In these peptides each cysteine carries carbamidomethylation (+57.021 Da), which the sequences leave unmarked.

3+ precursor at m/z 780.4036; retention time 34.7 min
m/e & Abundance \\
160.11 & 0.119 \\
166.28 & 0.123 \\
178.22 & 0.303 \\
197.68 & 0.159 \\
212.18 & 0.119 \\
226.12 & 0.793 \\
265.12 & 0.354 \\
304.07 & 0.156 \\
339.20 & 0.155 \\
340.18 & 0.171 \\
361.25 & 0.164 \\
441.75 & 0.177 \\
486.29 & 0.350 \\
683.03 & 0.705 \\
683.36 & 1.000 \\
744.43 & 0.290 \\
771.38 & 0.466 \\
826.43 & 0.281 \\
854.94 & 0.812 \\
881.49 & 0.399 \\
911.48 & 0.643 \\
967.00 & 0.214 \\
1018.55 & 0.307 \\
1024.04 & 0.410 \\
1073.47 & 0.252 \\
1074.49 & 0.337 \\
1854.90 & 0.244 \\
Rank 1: EYPQLGANYSVVHHTQLLNR
Assignment confidence: fairly high
Could also be: n/a
Elemental formula: C104H159N31O31; Theoretical neutral mass: 2338.1818 Da; Bond coverage: 7 of 19; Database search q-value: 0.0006; Protein match: Iron-sulfur-binding reductase (MSMEI_0673, I7FE09); Position in protein: 591-610; Species: Mycolicibacterium smegmatis; Measured neutral mass: 2338.189 Da; Order not shown by the fragments: E1-Y2, P3-Q4, A7-V12, T15-R20
Assigned peaks: a2 at 265.12; int. PQL at 339.20; y18^3 at 683.03; y18^3 M+1 at 683.36; y6 at 744.43; y14^2 at 826.43; y15^2 at 854.94; y7 at 881.49; y16^2 at 911.48; y17-NH3^2 at 967.00; y8 at 1018.55; y18^2 at 1024.04

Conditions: In terms of species, the sample is from Mycolicibacterium smegmatis. Cleaved with trypsin. Recorded with HCD fragmentation (instrument: Orbitrap Fusion Lumos).